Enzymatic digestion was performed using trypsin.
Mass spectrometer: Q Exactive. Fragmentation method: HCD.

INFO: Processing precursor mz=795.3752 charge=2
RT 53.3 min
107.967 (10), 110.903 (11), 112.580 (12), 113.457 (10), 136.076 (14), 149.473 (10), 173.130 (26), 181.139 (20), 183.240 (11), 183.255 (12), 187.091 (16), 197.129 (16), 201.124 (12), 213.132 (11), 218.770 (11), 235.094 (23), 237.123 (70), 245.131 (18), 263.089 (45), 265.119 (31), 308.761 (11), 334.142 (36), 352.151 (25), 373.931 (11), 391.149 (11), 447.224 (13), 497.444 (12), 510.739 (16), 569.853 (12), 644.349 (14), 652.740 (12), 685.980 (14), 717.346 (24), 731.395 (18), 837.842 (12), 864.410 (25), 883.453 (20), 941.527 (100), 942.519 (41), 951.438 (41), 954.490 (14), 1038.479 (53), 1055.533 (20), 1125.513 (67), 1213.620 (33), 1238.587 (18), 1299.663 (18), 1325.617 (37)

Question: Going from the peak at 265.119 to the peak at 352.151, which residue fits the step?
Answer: It works out to 87.032, which fits serine (S) (residue mass 87.032).

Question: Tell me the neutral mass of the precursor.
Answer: A neutral mass of 1588.736 Da follows from (m/z − 1.00728) × 2.

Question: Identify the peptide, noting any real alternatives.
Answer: TYSLSSSFSSSSSTR[Label:13C(6)]
Chance of being right: 99%

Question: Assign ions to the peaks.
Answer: 181.139 y1 | 717.346 y7 | 864.410 y8 | 951.438 y9 | 1038.479 y10 | 1125.513 y11 | 1238.587 y12 | 1325.617 y13 | 265.119 b2 | 352.151 b3 | 510.739 y10-H2O++ | 334.142 b3-H2O | 447.224 b4-H2O | 237.123 a2 | 173.130 int(SL-CO) | 201.124 int(SL) | 136.076 Imm-Y

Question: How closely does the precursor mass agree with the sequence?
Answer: Calculated m/z 795.3729 implies an error of +2.9 ppm.

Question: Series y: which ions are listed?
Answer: y1, y7, y8, y9, y10, y11, y12 and y13.